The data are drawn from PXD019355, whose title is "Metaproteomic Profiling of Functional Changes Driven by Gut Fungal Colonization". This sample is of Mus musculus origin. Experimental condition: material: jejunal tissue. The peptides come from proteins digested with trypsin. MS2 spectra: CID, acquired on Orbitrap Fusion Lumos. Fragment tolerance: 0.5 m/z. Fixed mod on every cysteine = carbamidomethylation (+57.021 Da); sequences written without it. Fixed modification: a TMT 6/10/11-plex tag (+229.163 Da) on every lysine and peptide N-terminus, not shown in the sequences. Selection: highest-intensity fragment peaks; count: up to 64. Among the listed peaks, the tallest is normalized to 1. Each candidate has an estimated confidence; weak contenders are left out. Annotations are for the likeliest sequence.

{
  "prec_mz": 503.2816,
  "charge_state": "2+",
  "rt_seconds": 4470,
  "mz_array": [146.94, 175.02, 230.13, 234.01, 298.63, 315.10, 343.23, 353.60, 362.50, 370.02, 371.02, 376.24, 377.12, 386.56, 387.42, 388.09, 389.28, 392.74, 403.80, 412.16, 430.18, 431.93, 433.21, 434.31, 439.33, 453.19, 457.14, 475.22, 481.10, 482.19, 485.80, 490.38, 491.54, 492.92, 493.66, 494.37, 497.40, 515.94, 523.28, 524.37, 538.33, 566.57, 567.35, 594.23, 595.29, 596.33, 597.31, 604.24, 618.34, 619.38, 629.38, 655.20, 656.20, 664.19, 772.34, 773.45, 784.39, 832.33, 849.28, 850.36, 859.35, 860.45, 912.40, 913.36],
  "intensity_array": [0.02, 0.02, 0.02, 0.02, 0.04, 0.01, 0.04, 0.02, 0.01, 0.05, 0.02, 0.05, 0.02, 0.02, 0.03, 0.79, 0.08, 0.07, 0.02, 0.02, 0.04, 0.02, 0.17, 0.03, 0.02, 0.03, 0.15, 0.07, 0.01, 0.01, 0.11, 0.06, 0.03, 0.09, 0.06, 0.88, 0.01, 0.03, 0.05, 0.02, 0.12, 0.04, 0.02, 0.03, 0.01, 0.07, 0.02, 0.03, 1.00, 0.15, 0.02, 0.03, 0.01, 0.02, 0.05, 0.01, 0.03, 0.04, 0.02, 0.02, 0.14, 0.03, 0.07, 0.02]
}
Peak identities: y(2) +SQ 234.01; y(4) +PG 388.09; y(6) +LQ 629.38; b(1) +F 377.12; b(2) +L 490.38; b(3) +Q 618.34; b(5) +PG 772.34; b(6) +S 859.35; y(4)-H2O 370.02; p-H2O++ 494.37; y(4) M+1 389.28; b(3) M+1 619.38; b(5) M+1 773.45; b(6) M+1 860.45
Candidate: FLQPGSQ
Confidence in the match: 90%
Modified residues: only the fixed ones; Chemical formula: C43[13C]4H73N10[15N]O13; Theoretical neutral mass: 1004.5494 Da; Precursor error: -0.7 ppm; Explained intensity: 62%; Neutral mass: 1004.549 Da; Termini: one end was not made by the enzyme; Order not shown by the fragments: P4-G5